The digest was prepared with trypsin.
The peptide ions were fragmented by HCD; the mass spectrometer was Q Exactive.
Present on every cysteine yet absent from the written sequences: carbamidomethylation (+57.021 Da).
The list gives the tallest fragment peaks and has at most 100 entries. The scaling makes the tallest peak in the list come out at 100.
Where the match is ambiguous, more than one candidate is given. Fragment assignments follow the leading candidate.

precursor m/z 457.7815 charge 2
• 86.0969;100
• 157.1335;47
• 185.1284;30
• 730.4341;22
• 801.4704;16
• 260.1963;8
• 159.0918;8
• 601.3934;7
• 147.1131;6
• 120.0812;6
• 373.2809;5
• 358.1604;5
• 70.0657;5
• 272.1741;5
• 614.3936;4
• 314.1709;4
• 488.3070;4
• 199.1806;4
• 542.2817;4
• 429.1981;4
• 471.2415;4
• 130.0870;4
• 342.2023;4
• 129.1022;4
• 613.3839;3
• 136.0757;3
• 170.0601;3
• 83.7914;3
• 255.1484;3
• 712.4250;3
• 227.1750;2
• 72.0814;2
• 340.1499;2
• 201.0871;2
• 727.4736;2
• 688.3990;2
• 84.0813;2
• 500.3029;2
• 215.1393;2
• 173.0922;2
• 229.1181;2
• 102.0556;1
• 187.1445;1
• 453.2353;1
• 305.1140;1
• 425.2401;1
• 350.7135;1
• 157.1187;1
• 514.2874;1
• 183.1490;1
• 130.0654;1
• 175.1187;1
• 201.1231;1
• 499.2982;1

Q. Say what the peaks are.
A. 147.1131: y1 +K, 260.1963: y2 +L, 373.2809: y3 +L, 488.3070: y4 +D, 601.3934: y5 +L, 730.4341: y6 +E, 801.4704: y7 +A, 185.1284: b2 +LA, 314.1709: b3 +E, 542.2817: b5 +LD, 129.1022: y1-H2O, 130.0870: y1-NH3, 712.4250: y6-H2O, 157.1335: a2, 514.2874: a5, 173.0922: int. AE-CO, 199.1806: int. LL-CO, 201.0871: int. AE, 201.1231: int. LD-CO, 227.1750: int. LL, 229.1181: int. LD, 340.1499: int. ELD-H2O, 342.2023: int. LDL, 358.1604: int. ELD, 429.1981: int. AELD, 471.2415: int. ELDL, 84.0813: imm(K-NH3), 86.0969: imm(L/I), 102.0556: imm(E)

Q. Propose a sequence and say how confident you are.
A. {"LAELDLLK": "98%"}

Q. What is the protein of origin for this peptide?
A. Glutaminyl-peptide cyclotransferase (PSYICH_LOCUS7866, A0A9P0GEV3), residues 257 to 264.

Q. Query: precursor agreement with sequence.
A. The calculated m/z is 457.7815, so the error is 0.0 ppm.

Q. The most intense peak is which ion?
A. At m/z 86.0969: imm(L/I), corresponding to the immonium ion of leucine or isoleucine.